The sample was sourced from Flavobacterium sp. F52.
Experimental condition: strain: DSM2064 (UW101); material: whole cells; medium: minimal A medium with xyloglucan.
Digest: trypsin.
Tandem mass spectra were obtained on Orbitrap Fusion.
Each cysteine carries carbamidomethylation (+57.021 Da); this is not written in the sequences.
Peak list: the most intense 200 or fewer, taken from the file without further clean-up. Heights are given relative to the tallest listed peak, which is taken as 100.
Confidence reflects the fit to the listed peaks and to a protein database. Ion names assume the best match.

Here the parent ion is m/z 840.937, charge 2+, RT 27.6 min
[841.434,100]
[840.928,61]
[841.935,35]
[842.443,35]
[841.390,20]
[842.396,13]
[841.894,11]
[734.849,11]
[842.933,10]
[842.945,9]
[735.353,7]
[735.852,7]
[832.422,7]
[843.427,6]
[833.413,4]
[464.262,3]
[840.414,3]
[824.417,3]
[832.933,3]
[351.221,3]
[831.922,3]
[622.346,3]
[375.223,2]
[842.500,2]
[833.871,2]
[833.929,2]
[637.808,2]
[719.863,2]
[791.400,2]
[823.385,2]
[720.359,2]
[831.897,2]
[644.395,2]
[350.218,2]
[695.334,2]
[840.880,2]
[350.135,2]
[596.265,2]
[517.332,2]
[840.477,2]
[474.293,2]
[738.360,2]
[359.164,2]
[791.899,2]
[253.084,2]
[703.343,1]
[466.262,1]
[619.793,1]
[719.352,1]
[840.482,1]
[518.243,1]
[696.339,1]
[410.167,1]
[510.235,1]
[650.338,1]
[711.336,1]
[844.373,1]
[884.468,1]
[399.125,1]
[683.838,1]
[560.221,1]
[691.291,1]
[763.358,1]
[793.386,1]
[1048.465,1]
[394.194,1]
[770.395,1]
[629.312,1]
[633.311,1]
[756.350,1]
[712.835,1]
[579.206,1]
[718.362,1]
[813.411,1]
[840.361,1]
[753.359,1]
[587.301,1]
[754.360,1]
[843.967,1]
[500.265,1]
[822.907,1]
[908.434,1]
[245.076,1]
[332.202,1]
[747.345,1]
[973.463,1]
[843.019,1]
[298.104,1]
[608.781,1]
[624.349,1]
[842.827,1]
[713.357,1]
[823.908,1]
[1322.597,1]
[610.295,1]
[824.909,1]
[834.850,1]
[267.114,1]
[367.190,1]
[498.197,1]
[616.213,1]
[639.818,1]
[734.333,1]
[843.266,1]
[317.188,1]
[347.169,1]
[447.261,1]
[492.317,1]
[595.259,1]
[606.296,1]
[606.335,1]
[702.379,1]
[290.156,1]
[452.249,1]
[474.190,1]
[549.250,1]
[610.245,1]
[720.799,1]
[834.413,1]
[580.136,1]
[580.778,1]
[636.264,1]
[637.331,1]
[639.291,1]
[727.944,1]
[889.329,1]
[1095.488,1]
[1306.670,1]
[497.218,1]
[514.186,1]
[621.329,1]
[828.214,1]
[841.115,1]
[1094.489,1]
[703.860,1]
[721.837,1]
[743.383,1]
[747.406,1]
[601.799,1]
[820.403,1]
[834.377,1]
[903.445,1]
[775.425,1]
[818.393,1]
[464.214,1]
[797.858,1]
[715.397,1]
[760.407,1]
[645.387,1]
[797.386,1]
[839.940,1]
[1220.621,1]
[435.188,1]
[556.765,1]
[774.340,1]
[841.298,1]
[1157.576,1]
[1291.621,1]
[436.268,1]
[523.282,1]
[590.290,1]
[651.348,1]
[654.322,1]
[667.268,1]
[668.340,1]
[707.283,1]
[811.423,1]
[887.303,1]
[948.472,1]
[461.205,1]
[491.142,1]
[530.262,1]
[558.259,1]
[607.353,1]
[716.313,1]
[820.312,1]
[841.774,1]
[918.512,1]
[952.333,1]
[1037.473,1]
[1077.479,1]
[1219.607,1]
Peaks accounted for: 332.20 [b3-H2O], 350.22 [b3], 375.22 [y3], 436.27 [a4], 464.26 [b4], 474.29 [y4], 510.24 [b8-H2O++], 622.35 [a5], 633.31 [b5-NH3], 644.40 [y6], 650.34 [b5], 734.85 [y12++], 735.35 [y12++ M+1], 735.85 [y12++ M+2], 791.40 [y13++], 791.90 [y13++ M+1], 831.92 [p-H2O++], 832.42 [p-NH3++], 840.93 [p++], 884.47 [y8-H2O], 908.43 [b7], 1037.47 [b8], 1077.48 [b9-NH3], 1094.49 [b9], 1095.49 [b9 M+1]
Candidate: VIHNWEEEGIVVEK - 45%; VLHNWEEEGIVVEK - 45%